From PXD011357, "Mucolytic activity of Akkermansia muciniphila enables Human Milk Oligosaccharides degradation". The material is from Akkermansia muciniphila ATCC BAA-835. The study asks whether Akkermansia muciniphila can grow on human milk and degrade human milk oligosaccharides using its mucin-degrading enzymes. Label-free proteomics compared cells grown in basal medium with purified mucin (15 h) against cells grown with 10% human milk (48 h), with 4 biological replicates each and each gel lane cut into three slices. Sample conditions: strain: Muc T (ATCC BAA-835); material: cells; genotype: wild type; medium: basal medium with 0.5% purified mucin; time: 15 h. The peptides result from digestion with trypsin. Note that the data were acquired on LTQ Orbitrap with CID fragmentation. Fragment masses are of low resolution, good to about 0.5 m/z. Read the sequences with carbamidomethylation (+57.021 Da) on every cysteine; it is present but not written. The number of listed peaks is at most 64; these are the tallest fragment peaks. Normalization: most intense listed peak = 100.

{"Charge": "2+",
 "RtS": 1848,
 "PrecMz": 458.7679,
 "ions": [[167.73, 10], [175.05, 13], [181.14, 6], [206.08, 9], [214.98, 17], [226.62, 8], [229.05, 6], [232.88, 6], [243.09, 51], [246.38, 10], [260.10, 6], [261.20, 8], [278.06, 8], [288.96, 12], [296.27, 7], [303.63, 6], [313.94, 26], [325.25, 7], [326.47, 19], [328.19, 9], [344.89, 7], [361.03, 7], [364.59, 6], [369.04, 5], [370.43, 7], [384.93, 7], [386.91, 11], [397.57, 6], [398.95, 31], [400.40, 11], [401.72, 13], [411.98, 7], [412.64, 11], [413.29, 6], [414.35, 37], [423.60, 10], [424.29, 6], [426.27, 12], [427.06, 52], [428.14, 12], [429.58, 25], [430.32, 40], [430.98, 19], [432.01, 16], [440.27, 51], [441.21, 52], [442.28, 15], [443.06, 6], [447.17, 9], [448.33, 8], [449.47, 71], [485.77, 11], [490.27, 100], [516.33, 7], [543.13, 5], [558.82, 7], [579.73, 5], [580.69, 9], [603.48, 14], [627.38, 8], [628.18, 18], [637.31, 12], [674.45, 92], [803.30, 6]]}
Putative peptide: LEAIPFAR - confident
Mods: none | Molecular formula: C43H69N11O11 | Mass error: +3.8 ppm | Source protein: Transcriptional regulator, TraR/DksA family (Amuc_0096, B2ULP7) | Protein positions: 155-162
Peak labels: 490.27 = y4, 674.45 = y6, 449.47 = precursor-H2O^2, 427.06 = b4, 243.09 = b2, 313.94 = b3, 214.98 = a2, 603.48 = y5, 175.05 = y1, 428.14 = b4+i, 296.27 = b3-H2O, 803.30 = y7, 229.05 = y2-NH3